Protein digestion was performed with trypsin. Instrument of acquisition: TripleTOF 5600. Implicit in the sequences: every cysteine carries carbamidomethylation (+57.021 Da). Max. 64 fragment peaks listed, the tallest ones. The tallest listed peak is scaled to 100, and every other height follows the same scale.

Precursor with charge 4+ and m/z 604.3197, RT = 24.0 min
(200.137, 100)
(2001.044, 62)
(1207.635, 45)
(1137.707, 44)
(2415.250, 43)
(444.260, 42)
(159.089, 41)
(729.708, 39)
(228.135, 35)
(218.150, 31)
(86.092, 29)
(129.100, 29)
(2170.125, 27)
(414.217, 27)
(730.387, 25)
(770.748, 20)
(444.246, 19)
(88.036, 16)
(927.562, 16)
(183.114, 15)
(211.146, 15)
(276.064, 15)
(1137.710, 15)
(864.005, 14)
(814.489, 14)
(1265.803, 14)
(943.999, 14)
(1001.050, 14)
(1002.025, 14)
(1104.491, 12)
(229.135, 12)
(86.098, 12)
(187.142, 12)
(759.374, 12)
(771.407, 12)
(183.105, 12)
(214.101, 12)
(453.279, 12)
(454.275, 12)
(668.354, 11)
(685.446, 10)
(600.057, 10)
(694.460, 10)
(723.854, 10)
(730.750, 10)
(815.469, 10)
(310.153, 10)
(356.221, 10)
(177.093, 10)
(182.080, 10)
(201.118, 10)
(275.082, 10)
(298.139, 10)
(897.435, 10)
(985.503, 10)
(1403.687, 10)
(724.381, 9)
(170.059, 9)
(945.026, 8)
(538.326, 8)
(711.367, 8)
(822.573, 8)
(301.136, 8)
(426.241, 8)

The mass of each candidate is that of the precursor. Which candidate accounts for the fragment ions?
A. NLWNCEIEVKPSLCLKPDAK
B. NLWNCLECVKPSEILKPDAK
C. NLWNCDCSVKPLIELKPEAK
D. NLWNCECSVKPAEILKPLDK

Pick C, NLWNCDCSVKPLIELKPEAK. Per candidate, the matched b and y ions number 8 for A, 8 for B, 14 for C and 7 for D.

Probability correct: 0.99
Explained peaks:
imm L/I 86.098
y1-H2O 129.100
a2 200.137
y2-NH3 201.118
PL internal 211.146
y2 218.150
b2 228.135
b2+i 229.135
NC internal 275.082
CD internal 276.064
PEA internal 298.139
WN internal 301.136
LIE internal 356.221
b3 414.217
y4-H2O 426.241
y4 444.246
PLIE internal 453.279
precursor-NH3^4 600.057
y6 685.446
PLIELK internal 694.460
y18^3 729.708
y7 814.489
y15^2 864.005
y8 927.562
y16^2 943.999
y17^2 1001.050
y10 1137.707
precursor^2 1207.635
y11 1265.803
y17 2001.044
y18-NH3 2170.125